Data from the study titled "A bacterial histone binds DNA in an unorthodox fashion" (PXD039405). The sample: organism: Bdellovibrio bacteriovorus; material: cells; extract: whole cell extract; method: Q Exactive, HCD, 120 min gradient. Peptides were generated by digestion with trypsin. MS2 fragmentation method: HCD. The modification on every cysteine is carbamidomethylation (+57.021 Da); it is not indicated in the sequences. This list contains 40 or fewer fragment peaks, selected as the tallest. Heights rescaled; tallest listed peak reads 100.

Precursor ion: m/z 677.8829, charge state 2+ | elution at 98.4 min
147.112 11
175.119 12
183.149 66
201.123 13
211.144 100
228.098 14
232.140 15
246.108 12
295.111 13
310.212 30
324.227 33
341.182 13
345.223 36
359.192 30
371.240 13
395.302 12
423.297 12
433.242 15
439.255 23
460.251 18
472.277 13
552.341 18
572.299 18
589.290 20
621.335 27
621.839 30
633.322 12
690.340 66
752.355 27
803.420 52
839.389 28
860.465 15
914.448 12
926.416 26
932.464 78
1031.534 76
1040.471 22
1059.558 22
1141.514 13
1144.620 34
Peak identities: y1 = 147.112, y4 = 433.242, y6 = 633.322, y7 = 690.340, y8 = 803.420, y9 = 932.464, y10 = 1031.534, y11 = 1144.620, y12++ = 621.335, b2 = 211.144, b3 = 324.227, b4 = 423.297, b5 = 552.341, y2-NH3 = 201.123, y9-H2O = 914.448, a2 = 183.149, a4 = 395.302, int. PLV = 310.212, int. PLVE = 439.255, y12++ M+1 = 621.839
Candidates:
1. LPLVELGAENTAK	almost certain, 99%
Mods: none | Formula: C60H103N15O20 | Theoretical neutral mass: 1353.7504 Da | Intensity explained: 66% | Backbone bonds with an ion: 9 of 12 | Source protein: 4-hydroxy-tetrahydrodipicolinate synthase (dapA, Q6MRM9) | Taxon: Bdellovibrio bacteriovorus | Order not fixed by the main ion series: A8-E9, N10-A12